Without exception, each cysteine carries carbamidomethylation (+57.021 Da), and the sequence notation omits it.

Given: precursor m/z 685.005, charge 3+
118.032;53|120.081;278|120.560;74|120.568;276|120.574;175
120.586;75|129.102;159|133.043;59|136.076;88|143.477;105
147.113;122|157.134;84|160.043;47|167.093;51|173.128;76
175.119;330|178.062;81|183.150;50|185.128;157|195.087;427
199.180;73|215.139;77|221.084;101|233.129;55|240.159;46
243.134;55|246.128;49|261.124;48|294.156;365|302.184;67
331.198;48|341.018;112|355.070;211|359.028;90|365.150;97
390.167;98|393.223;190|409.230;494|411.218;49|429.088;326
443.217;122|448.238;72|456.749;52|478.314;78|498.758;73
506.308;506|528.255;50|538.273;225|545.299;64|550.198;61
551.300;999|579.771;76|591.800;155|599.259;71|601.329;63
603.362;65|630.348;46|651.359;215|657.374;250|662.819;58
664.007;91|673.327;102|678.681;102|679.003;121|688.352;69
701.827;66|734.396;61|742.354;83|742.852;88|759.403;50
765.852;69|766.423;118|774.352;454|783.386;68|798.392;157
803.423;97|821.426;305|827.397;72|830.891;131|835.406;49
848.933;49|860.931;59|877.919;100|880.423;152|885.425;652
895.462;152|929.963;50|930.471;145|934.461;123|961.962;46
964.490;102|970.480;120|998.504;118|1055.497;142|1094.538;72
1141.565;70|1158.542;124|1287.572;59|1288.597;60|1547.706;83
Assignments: {"175.119": "y1", "409.230": "y3", "538.273": "y4", "651.359": "y5", "798.392": "y6", "885.425": "y7", "443.217": "y7++", "998.504": "y8", "1158.542": "y9", "579.771": "y9++", "1287.572": "y10", "1547.706": "y12", "774.352": "y12++", "830.891": "y13++", "880.423": "y14++", "929.963": "y15++", "195.087": "b2", "294.156": "b3", "393.223": "b4", "506.308": "b5", "603.362": "b6", "302.184": "b6++", "766.423": "b7", "895.462": "b8", "448.238": "b8++", "1055.497": "b9", "528.255": "b9++", "701.827": "b12++", "261.124": "y4-NH3++", "734.396": "y6-CH4SO", "821.426": "y7-CH4SO", "411.218": "y7-CH4SO++", "1094.538": "y9-CH4SO", "742.354": "y12-CH4SO++", "167.093": "a2", "478.314": "a5", "679.003": "precursor-H2O+++", "215.139": "int(IE-CO)", "243.134": "int(IE)", "390.167": "int(PYE)", "550.198": "int(PYEC)", "133.043": "Imm-C(cam)", "136.076": "Imm-Y", "742.852": "y12-CH4SO++ iso1"}
Putative IDs:
* GHVVLPYECISM[Oxidation]IEPHR	confident, 99%
Modified residues: oxidation on M12
Formula: C90H141N25O26S2
Matched intensity: 52%
Bonds covered: 14 of 16
Protein match: Chromosome condensation protein dpy-27 (dpy-27, P48996)
Residues: 1086-1102
Peptide ends: one end was not made by the enzyme

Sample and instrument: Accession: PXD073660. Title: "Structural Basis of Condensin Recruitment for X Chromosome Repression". This one is from Caenorhabditis elegans. Conditions of this sample: treatment: BS3 cross-linking; dose: 0.5 mM BS3; extract: in-gel trypsin digest of cross-linked bands. Cleaved with trypsin. Note that the instrument was Orbitrap Ascend.